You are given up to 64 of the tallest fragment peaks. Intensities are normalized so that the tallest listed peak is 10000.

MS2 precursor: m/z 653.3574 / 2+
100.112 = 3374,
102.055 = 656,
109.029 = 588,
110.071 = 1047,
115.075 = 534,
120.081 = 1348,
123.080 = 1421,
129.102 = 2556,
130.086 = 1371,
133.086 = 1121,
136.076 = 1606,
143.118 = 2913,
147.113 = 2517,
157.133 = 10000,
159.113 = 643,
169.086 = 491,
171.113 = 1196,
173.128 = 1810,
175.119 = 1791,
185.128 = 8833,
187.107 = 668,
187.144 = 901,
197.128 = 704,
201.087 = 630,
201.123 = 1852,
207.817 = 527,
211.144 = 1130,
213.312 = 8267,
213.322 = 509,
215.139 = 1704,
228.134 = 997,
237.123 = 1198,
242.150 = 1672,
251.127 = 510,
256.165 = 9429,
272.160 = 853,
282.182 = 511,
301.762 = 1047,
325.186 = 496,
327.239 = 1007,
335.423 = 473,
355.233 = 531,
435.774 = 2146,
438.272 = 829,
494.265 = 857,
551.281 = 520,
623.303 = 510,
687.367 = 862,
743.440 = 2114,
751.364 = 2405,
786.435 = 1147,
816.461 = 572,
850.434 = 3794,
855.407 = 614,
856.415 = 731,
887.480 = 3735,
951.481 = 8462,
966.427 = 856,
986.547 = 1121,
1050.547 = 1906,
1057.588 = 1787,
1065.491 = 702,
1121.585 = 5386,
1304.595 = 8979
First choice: AIAVTVQEM[Oxidation]VTK
ID confidence: 99%
Calculated monoisotopic mass: 1304.7010 Da; Mass error: -0.6 ppm; Explained intensity: 60%; Backbone bonds with an ion: 8 of 11; Taxon: Homo sapiens; Observed mass: 1304.700 Da; Residues whose order the peaks leave open: A1-I2, M9-T11
Marked peaks:
immonium E	102.055
y(1)-H2O	129.102
y(1)-NH3	130.086
AV-CO internal	143.118
y(1)	147.113
a(2)	157.133
AV internal	171.113
VT-CO internal	173.128
b(2)	185.128
VT internal	201.123
VQ internal	228.134
b(3)	256.165
AVT internal	272.160
a(4)	327.239
b(4)	355.233
b(5)-H2O	438.272
y(4)	494.265
y(5)	623.303
y(6)-CH4SO	687.367
y(6)	751.364
y(7)-CH4SO	786.435
y(7)	850.434
y(8)-CH4SO	887.480
y(8)	951.481
y(9)-CH4SO	986.547
y(9)	1050.547
y(10)-CH4SO	1057.588
y(10)	1121.585

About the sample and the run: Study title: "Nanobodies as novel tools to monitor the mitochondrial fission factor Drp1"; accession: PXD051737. Species: Homo sapiens. Experimental condition: strain: U2OS; material: cell lysate pull-down (bound fraction); extract: nanotrap immunoprecipitation. Proteins were digested with trypsin. The instrument used was Q Exactive HF. Multiply charged fragments may be listed at their singly charged m/z, since the data were charge-deconvoluted.